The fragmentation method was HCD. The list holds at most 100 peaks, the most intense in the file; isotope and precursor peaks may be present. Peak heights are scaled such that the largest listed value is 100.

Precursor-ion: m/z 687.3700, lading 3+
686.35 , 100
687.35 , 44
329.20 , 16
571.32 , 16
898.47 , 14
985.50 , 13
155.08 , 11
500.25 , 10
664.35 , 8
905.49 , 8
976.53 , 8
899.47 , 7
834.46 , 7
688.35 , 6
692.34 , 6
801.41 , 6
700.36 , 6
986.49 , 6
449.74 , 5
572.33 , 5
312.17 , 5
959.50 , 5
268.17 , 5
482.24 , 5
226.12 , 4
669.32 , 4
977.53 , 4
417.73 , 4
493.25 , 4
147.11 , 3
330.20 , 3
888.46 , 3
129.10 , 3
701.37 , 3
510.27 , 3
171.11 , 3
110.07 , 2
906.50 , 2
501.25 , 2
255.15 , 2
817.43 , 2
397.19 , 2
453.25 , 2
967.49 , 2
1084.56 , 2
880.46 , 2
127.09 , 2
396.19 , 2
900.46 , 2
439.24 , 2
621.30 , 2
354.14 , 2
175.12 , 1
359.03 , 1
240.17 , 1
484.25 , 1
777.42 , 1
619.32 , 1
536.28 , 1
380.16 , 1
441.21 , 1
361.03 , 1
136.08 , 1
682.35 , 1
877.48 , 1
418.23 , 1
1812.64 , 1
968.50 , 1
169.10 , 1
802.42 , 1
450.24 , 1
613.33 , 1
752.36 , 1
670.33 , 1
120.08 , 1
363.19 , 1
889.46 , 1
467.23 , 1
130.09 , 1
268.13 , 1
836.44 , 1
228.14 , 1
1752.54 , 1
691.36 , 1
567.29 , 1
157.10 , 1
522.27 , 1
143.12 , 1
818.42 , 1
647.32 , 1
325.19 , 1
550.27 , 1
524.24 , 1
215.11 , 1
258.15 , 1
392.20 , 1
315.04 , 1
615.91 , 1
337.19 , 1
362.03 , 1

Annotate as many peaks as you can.
imm H 110.07, a2 127.09, y1-H2O 129.10, y1-NH3 130.09, internal GI-CO 143.12, y1 147.11, b2 155.08, internal GI 171.11, internal PQ 226.12, internal NL 228.14, a3 240.17, internal AVS 258.15, b3 268.17, internal HTD 354.14, y3 363.19, y7-H2O²⁺ 392.20, internal PQGN 397.19, y8²⁺ 449.74, y8²⁺ isotope 450.24, internal IHTD 467.23, y4-H2O 482.24, y9-H2O²⁺ 484.25, y9²⁺ 493.25, y4 500.25, y4 isotope 501.25, internal PQGNL 510.27, internal PTSIH 536.28, internal PQGNLG 567.29, y5 613.33, b7-NH3 647.32, b7 664.35, y6-H2O 682.35, y6 700.36, y6 isotope 701.37, b8 777.42, y7 801.41, y7 isotope 802.42, b9-NH3 817.43, b9 834.46, y8-H2O 880.46, b10-NH3 888.46, b10-NH3 isotope 889.46, y8 898.47, y8 isotope 899.47, b10 905.49, b10 isotope 906.50, b11-NH3 959.50, y9-H2O 967.49, y9-H2O isotope 968.50, b11 976.53, b11 isotope 977.53, y9 985.50, y10 1084.56

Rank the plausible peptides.
PGIPQGNLGAAVSPTSIHTDK [99%]

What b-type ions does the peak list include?
b2, b3, b7, b8, b9, b10 and b11.

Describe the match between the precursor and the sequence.
Against the calculated m/z of 687.3639, the error is +8.9 ppm.

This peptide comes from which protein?
Transcription factor SOX-5 (SOX5, P35711), residues 358 to 378.

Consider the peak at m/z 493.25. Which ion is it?
Identity of m/z 493.25: y9²⁺ - the last 9 residues (SPTSIHTDK), charge 2+.